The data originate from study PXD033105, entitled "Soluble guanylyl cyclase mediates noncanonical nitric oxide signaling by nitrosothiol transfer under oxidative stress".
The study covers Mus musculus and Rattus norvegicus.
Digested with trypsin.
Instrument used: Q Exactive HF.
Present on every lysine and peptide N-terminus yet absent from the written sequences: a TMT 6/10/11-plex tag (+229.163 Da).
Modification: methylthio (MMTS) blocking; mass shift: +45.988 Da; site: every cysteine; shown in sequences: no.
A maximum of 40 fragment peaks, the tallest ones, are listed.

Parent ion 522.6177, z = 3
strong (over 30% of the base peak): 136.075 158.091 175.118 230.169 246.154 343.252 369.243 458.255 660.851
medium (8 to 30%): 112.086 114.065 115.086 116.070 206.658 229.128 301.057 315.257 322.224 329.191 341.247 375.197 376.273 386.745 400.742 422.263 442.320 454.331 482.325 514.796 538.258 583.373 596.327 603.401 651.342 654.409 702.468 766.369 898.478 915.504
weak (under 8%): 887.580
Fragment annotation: 175.118 -> y_1, 246.154 -> y_2, 375.197 -> y_3, 538.258 -> y_4, 651.342 -> y_5, 766.369 -> y_6, 400.742 -> b_5(2+), 915.504 -> b_6, 458.255 -> b_6(2+), 514.796 -> b_7(2+), 596.327 -> b_8(2+), 660.851 -> b_9(2+), 158.091 -> y_1-17, 229.128 -> y_2-17, 482.325 -> b_2-17, 583.373 -> b_3-17, 654.409 -> b_4-17, 898.478 -> b_6-17, 112.086 -> imm. R-17, 136.075 -> imm. Y, 230.169 -> intact tag
Call: RLTAEDLYEAR
Certainty: confident, 99%
Modified residues: only the fixed ones
Formula: C65[13C]4H113N18[15N]O22
Theoretical neutral mass: 1564.8412 Da
Explained intensity: 72%
Cleavages seen: 6 of 10
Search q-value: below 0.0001
Observed mass: 1564.831 Da